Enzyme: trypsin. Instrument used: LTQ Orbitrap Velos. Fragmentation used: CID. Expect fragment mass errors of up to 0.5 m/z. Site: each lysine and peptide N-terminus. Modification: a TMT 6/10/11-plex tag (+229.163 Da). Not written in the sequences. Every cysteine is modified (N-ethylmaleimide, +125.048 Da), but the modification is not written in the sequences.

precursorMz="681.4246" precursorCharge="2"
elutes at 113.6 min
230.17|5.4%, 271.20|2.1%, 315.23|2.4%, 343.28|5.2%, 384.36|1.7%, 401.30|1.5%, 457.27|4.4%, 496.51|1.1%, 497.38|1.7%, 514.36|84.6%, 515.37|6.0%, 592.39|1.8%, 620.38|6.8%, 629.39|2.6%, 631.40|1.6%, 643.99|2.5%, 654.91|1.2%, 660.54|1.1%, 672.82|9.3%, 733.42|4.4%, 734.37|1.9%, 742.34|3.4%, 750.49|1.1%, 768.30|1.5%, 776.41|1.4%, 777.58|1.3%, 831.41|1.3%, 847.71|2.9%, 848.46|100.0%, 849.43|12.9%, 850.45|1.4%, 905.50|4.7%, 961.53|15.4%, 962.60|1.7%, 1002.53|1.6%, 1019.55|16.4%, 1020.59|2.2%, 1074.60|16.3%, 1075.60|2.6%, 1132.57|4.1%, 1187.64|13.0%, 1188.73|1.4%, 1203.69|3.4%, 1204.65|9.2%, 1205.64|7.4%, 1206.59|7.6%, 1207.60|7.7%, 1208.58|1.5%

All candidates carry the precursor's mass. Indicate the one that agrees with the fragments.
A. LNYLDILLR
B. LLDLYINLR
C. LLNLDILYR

Option A. The counts of b and y ions that match are 15 for A, 6 for B and 3 for C.

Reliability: high, 99%
Peaks accounted for:
401.30  y(3)
514.36  y(4)
629.39  y(5)
742.34  y(6)
905.50  y(7)
1019.55  y(8)
343.28  b(1)
457.27  b(2)
620.38  b(3)
733.42  b(4)
848.46  b(5)
961.53  b(6)
1074.60  b(7)
1187.64  b(8)
271.20  y(2)-NH3
515.37  y(4) M+1
734.37  b(4) M+1
849.43  b(5) M+1
962.60  b(6) M+1
1020.59  y(8) M+1
1075.60  b(7) M+1
1188.73  b(8) M+1